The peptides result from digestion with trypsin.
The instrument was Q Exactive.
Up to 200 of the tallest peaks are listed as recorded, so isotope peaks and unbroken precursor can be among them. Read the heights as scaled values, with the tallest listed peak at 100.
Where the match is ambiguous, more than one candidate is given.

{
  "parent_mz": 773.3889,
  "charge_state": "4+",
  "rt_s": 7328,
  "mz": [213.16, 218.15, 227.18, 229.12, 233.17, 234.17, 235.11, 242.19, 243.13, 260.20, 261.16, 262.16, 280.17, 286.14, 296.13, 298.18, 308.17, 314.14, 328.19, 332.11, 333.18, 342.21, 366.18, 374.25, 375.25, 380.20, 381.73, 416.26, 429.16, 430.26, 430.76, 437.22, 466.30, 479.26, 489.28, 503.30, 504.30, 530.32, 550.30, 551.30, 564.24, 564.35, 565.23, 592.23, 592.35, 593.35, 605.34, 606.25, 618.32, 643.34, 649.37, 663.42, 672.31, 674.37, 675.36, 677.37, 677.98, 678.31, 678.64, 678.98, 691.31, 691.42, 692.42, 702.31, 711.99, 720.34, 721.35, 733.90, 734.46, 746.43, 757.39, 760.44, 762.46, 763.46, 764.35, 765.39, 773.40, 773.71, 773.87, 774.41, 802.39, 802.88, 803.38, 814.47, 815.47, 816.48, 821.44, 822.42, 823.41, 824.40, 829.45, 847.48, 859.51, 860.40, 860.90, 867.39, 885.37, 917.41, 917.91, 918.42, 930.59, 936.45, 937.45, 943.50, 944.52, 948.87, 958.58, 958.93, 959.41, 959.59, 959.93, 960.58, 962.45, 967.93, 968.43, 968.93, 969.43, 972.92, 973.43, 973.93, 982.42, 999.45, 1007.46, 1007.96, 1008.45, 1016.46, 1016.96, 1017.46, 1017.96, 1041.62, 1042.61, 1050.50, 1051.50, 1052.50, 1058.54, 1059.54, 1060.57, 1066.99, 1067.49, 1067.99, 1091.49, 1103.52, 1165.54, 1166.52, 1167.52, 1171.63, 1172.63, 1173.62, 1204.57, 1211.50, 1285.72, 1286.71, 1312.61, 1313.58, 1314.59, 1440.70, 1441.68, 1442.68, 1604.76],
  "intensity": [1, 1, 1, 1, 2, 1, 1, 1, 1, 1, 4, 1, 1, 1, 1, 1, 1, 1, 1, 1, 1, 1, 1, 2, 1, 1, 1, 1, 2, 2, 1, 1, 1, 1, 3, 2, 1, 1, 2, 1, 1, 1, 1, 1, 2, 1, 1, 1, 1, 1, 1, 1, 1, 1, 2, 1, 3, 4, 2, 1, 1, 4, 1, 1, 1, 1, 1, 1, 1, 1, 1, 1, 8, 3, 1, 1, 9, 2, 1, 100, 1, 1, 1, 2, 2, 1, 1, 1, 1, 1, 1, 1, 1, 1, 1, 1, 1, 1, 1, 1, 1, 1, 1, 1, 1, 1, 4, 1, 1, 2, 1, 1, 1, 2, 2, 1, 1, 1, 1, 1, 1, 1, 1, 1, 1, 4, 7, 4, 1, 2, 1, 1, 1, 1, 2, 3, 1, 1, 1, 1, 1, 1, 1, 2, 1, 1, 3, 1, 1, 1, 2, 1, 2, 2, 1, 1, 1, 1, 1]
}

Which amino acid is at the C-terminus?
K (lysine).

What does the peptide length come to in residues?
Length: 27 residues.

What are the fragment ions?
260.20 -> y2, 503.30 -> y4, 674.37 -> y6, 821.44 -> y7, 936.45 -> y8, 1050.50 -> y9, 1165.54 -> y10, 1312.61 -> y11, 1440.70 -> y12, 802.39 -> y13^2+, 917.41 -> y15^2+, 967.93 -> y16^2+, 1016.46 -> y17^2+, 677.98 -> y17^3+, 1066.99 -> y18^2+, 213.16 -> b2, 592.35 -> b5, 691.42 -> b6, 762.46 -> b7, 381.73 -> b7^2+, 859.51 -> b8, 430.26 -> b8^2+, 958.58 -> b9, 530.32 -> b10^2+, 757.39 -> b20^3+, 242.19 -> y2-18, 958.93 -> y16-18^2+, 959.41 -> y16-17^2+, 1007.46 -> y17-18^2+, 1041.62 -> b10-18, 564.35 -> a5, 734.46 -> a7, 280.17 -> int(PVT-18), 296.13 -> int(PTD-18), 298.18 -> int(PVT), 314.14 -> int(PTD), 332.11 -> int(TDD), 342.21 -> int(VLE), 366.18 -> int(EHV), 380.20 -> int(LEH), 429.16 -> int(PTDD), 437.22 -> int(EHVA), 479.26 -> int(VLEH), 592.23 -> int(PTDDY), 430.76 -> b8^2+ isotope, 593.35 -> b5 isotope, 678.31 -> y17^3+ isotope, 678.64 -> y17^3+ 2nd isotope, 678.98 -> y17^3+ 3rd isotope, 692.42 -> b6 isotope, 763.46 -> b7 isotope, 802.88 -> y13^2+ isotope, 803.38 -> y13^2+ 2nd isotope, 917.91 -> y15^2+ isotope, 918.42 -> y15^2+ 2nd isotope, 937.45 -> y8 isotope, 959.59 -> b9 isotope, 968.43 -> y16^2+ isotope, 968.93 -> y16^2+ 2nd isotope, 969.43 -> y16^2+ 3rd isotope, 1007.96 -> y17-18^2+ isotope, 1016.96 -> y17^2+ isotope, 1017.46 -> y17^2+ 2nd isotope, 1017.96 -> y17^2+ 3rd isotope, 1051.50 -> y9 isotope, 1052.50 -> y9 2nd isotope, 1067.49 -> y18^2+ isotope, 1067.99 -> y18^2+ 2nd isotope

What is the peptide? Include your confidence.
LVLEHVAPVTPTDDYKFDNDFGNGWLK (99%)

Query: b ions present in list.
b2, b5, b6, b7, b8, b9, b10 and b20.